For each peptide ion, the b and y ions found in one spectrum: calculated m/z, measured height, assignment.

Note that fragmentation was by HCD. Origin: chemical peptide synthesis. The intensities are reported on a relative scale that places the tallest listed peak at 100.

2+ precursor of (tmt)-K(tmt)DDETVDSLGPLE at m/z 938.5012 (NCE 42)
148.060 (6) <y1>
261.145 (20) <y2>
358.197 (19) <y3>
415.219 (8) <y4>
573.824 (13) <b6++>
587.428 (13) <b1>
631.337 (100) <b7++>
674.853 (26) <b8++>
702.455 (17) <b2>
731.396 (1) <b9++>
759.906 (3) <b10++>
817.482 (35) <b3>
946.525 (11) <b4>
1047.572 (8) <b5>
1146.641 (4) <b6>
1261.668 (25) <b7>
1348.700 (5) <b8>

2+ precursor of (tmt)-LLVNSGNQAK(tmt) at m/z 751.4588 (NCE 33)
343.254 (100) <b1>
376.276 (82) <y1>
447.313 (21) <y2>
456.338 (87) <b2>
555.407 (59) <b3>
575.371 (15) <y3>
669.450 (32) <b4>
746.436 (29) <y5>
756.482 (20) <b5>
833.468 (34) <y6>
927.546 (11) <b7>
947.511 (69) <y7>
1046.579 (48) <y8>
1055.605 (19) <b8>
1126.642 (17) <b9>
1159.663 (42) <y9>

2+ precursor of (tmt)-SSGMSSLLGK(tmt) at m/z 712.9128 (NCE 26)
317.202 (45) <b1>
376.276 (33) <y1>
404.234 (27) <b2>
433.297 (100) <y2>
461.256 (17) <b3>
546.381 (65) <y3>
592.296 (40) <b4>
679.328 (29) <b5>
746.497 (30) <y5>
766.360 (37) <b6>
833.529 (52) <y6>
879.444 (63) <b7>
964.570 (16) <y7>
992.528 (82) <b8>
1021.591 (30) <y8>
1049.550 (22) <b9>
1108.623 (46) <y9>

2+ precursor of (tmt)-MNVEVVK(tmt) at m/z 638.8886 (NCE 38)
361.211 (60) <b1>
376.276 (100) <y1>
475.254 (68) <b2>
475.344 (63) <y2>
574.322 (35) <b3>
574.413 (46) <y3>
703.365 (72) <b4>
703.455 (23) <y4>
901.501 (27) <b6>
916.567 (29) <y6>

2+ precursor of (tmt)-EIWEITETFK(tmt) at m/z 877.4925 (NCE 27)
359.213 (76) <b1>
376.276 (52) <y1>
472.297 (96) <b2>
523.344 (31) <y2>
624.392 (50) <y3>
658.376 (41) <b3>
753.434 (29) <y4>
787.419 (79) <b4>
854.482 (100) <y5>
900.503 (71) <b5>
967.566 (60) <y6>
1001.551 (18) <b6>
1096.609 (36) <y7>
1130.593 (33) <b7>
1231.641 (16) <b8>
1282.688 (56) <y8>
1378.709 (6) <b9>
1395.772 (25) <y9>

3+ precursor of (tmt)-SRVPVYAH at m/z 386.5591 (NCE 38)
156.077 (100) <y1>
227.114 (17) <y2>
237.155 (30) <b2++>
286.690 (6) <b3++>
293.653 (1) <y5++>
317.202 (4) <b1>
335.216 (12) <b4++>
384.750 (28) <b5++>
390.177 (6) <y3>
466.282 (27) <b6++>
473.303 (3) <b2>
489.246 (3) <y4>
501.800 (4) <b7++>
572.372 (1) <b3>
586.298 (2) <y5>
768.493 (11) <b5>
931.556 (3) <b6>

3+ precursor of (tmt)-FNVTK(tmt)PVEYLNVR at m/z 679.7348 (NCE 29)
175.119 (50) <y1>
524.831 (100) <b5++>
664.378 (25) <y5>
687.413 (75) <b8++>
768.945 (25) <b9++>
882.508 (50) <b11++>
989.541 (25) <y8>

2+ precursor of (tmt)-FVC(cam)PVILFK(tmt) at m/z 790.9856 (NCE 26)
376.276 (47) <y1>
377.239 (77) <b1>
473.320 (2) <y6++>
476.307 (93) <b2>
523.344 (49) <y2>
553.336 (10) <y7++>
636.338 (96) <b3>
636.428 (40) <y3>
749.512 (27) <y4>
832.459 (26) <b5>
945.633 (100) <y6>
1058.627 (29) <b7>
1105.664 (70) <y7>
1204.733 (43) <y8>

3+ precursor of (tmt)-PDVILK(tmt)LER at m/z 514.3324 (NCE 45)
175.119 (98) <y1>
304.162 (8) <y2>
387.755 (2) <y4++>
417.246 (11) <y3>
442.250 (100) <b2>
500.839 (4) <y6++>
541.318 (59) <b3>
550.374 (20) <y7++>
562.876 (25) <b6++>
607.887 (4) <y8++>
619.418 (4) <b7++>
654.402 (37) <b4>
767.486 (15) <b5>
774.503 (6) <y4>
887.588 (16) <y5>
1000.672 (12) <y6>
1099.740 (5) <y7>
1214.767 (11) <y8>

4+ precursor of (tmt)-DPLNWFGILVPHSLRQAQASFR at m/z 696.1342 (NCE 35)
175.119 (7) <y1>
345.197 (13) <b1>
442.250 (7) <b2>
466.585 (7) <y12+++>
555.334 (16) <b3>
582.318 (6) <y10++>
650.847 (5) <y11++>
669.377 (74) <b4>
679.352 (3) <y6>
699.373 (100) <y12++>
748.908 (32) <y13++>
805.450 (54) <y14++>
807.411 (4) <y7>
855.456 (28) <b5>
861.992 (14) <y15++>
890.502 (96) <y16++>
964.037 (31) <y17++>
1057.076 (4) <y18++>
1059.546 (23) <b7>
1172.630 (6) <b8>

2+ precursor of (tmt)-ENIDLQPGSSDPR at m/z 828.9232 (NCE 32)
175.119 (5) <y1>
272.172 (100) <y2>
359.213 (3) <b1>
473.256 (3) <b2>
586.340 (3) <b3>
701.367 (14) <b4>
715.337 (3) <y7>
814.451 (7) <b5>
942.509 (20) <b6>
956.480 (4) <y9>
1071.506 (1) <y10>
1385.675 (22) <b11>